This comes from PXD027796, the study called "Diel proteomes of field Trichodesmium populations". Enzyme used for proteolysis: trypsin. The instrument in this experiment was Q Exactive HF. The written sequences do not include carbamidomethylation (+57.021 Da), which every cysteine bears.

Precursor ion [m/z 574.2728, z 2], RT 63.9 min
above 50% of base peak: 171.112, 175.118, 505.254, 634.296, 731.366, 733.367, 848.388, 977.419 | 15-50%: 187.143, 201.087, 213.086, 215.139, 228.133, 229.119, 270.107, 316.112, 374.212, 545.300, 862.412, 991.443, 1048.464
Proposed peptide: VAEDVEMAAGR
ID confidence: 99%
Chemical formula: C46H78N14O18S; Calculated mass: 1146.5339 Da; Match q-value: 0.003; Cleavage: one end was not made by the enzyme
What each peak is:
- b2, 171.112
- y1, 175.118
- internal AE, 201.087
- internal VE, 229.119
- internal AED, 316.112
- y4, 374.212
- y5, 505.254
- y6, 634.296
- y7, 733.367
- y8, 848.388
- y10, 1048.464